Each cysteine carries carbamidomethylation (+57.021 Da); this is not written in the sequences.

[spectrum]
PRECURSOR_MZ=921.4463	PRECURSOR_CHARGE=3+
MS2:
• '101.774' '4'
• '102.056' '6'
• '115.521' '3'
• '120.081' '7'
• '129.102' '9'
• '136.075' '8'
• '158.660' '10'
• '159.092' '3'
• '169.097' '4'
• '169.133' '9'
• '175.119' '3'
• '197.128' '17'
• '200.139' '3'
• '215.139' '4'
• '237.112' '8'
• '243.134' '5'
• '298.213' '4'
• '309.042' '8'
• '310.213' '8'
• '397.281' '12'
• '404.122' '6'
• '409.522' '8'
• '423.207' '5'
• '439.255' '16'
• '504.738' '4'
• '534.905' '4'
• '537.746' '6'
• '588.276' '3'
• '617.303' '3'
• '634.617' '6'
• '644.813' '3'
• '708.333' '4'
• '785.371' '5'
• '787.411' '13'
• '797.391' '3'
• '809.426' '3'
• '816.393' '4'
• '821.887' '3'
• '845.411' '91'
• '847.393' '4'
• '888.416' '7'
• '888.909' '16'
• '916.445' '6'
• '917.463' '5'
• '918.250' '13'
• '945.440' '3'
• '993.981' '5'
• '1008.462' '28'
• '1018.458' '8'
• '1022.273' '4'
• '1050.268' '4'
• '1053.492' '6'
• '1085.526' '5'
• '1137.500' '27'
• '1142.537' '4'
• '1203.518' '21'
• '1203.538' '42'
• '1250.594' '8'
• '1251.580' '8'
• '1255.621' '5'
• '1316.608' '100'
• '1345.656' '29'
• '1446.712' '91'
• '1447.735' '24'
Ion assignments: 175.12: y1 +R, 617.30: y4 +QQW, 845.41: y6 +PM, 423.21: y6²⁺, 1008.46: y7 +Y, 504.74: y7²⁺, 1137.50: y8 +E, 1250.59: y9 +L, 1446.71: y11 +PV, 816.39: b7, 945.44: b8 +E, 537.75: b9²⁺ +E, 1203.52: b10 +E, 1316.61: b11 +I, 169.13: int(PV-CO), 197.13: int(PV), 215.14: int(EI-CO), 243.13: int(EI), 310.21: int(IPV), 439.26: int(EIPV), 102.06: immonium E, 120.08: immonium F, 136.08: immonium Y, 159.09: immonium W
Call: RQFGPTEEEEIPVLEYPMQQWR (99%)
Mods: none | Molecular formula: C124H184N32O38S | Monoisotopic mass: 2761.3170 Da | Precursor mass error: +0.0 ppm | Cleavages seen: 11 of 21 | Protein: Peroxisomal acyl-coenzyme A oxidase 3 (ACOX3, O15254) | Position in protein: 334-355 | Taxon: Homo sapiens | Measured neutral mass: 2761.317 Da | Stretches of unproven order: R1-E7, P12-V13, P17-M18, Q19-W21

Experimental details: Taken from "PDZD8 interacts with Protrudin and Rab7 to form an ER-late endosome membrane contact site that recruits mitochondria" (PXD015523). The sample analysed here came from Homo sapiens. The study identifies interaction partners of the ER protein PDZD8 and of Protrudin (ZFYVE27) to characterise an ER–late endosome membrane contact site. Endogenous proteins were immunoprecipitated from crosslinked HCT116 cells with anti-PDZD8 or anti-Protrudin antibodies, or without antibody as control, in three biological replicates each, and analysed by label-free mass spectrometry. The sample: strain: HCT116; material: cells; treatment: DSP crosslinking; extract: immunoprecipitation, on-bead tryptic digest. Digestion: trypsin. The data come from Q Exactive Plus. Multiply charged fragments may be listed at their singly charged m/z, since the data were charge-deconvoluted.